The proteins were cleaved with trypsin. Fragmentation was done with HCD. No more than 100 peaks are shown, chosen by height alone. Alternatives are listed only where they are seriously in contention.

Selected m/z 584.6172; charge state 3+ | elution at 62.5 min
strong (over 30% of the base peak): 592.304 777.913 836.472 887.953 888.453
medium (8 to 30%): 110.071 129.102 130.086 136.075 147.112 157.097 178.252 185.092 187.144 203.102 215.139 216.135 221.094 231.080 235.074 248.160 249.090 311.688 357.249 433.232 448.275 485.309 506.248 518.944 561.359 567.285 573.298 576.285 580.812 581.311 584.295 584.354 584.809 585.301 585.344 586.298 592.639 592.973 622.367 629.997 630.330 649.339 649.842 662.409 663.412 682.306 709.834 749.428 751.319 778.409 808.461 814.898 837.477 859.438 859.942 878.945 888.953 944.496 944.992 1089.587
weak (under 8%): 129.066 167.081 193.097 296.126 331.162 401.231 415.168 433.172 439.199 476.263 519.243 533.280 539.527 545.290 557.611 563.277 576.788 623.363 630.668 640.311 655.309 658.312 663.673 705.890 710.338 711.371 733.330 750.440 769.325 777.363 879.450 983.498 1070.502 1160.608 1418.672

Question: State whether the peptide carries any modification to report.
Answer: Yes, the peptide carries oxidation on M8.

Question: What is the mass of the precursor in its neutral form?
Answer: Take the m/z, subtract 1.00728, multiply what remains by 3, and you get 1750.830 Da.

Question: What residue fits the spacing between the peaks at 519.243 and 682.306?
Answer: The gap equals 163.063 and corresponds to tyrosine (Y), which has a residue mass of 163.063.

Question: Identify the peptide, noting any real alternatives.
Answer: SKDSTYSM[Oxidation]SSTLSLTK [firm, 99%]

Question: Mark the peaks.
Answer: 129.102 y1-H2O, 130.086 y1-NH3, 136.075 imm Y, 147.112 y1, 216.135 b2, 248.160 y2, 331.162 b3, 448.275 y4, 519.243 b5, 561.359 y5, 662.409 y6, 663.412 y6 isotope, 682.306 b6, 749.428 y7, 751.319 b7-H2O, 769.325 b7, 836.472 y8, 837.477 y8 isotope, 983.498 y9

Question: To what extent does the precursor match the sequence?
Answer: The m/z calculates to 584.6171, so the error is +0.2 ppm.